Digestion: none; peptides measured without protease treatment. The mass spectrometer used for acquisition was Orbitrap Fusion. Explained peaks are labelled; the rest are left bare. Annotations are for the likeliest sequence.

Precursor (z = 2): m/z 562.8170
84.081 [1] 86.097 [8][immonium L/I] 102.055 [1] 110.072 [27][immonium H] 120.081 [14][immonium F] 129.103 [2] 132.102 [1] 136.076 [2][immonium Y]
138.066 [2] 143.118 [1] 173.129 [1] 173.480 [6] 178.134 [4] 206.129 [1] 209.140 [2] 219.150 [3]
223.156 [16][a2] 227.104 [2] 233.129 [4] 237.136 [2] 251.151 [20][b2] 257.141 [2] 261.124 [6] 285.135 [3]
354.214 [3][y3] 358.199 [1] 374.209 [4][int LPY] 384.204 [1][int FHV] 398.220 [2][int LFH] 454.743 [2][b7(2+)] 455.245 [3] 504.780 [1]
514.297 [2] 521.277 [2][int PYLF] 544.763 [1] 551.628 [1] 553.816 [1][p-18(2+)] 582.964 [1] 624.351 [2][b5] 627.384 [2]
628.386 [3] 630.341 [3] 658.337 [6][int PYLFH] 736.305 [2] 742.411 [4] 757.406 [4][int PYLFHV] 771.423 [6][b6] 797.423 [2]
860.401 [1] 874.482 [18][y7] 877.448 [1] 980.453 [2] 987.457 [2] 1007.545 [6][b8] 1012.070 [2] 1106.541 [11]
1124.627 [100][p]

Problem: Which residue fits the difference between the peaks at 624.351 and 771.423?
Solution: The residue matching the gap of 147.072 is phenylalanine (F), residue mass 147.068.

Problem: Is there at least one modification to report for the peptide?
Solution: No.

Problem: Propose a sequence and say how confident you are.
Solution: HLPYLFHVV (confidence 99%)

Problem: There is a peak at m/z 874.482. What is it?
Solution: The peak at m/z 874.482 is the ion y7, which here means the last 7 residues (PYLFHVV), charge 1+.

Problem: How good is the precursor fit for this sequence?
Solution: +1.4 ppm, based on a calculated m/z of 562.8162.

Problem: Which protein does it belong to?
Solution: Neurofibromin (NF1, P21359), residues 2099 to 2107.